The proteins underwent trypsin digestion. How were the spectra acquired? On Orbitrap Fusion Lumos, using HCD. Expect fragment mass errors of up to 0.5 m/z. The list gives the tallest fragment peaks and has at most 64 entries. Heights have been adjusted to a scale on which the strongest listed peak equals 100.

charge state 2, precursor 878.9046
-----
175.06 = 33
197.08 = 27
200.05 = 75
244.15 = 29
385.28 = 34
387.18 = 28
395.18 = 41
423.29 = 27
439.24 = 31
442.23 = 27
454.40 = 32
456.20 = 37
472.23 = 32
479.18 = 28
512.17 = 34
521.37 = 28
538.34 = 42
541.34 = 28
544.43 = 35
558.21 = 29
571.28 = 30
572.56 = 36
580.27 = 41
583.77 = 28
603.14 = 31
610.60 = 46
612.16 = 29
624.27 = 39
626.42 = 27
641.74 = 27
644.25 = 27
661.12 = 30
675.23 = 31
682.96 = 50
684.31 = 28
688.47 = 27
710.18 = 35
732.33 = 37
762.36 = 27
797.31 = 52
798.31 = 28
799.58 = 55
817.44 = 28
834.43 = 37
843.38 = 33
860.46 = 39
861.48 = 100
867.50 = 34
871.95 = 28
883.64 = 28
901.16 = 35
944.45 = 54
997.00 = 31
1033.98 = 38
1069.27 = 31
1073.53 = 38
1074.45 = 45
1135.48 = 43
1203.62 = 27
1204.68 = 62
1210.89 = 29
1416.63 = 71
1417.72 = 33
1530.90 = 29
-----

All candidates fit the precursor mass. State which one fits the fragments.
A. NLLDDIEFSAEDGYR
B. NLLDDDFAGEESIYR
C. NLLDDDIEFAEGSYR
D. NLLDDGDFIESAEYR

Answer: A

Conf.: 99%
Peak annotations: y1 = 175.06; y3 = 395.18; y6 = 710.18; y7 = 797.31; y8 = 944.45; y9 = 1073.53; y12 = 1416.63; b4 = 456.20; b5 = 571.28; b6 = 684.31; b4-NH3 = 439.24; a2 = 200.05; y7 M+1 = 798.31; y12 M+1 = 1417.72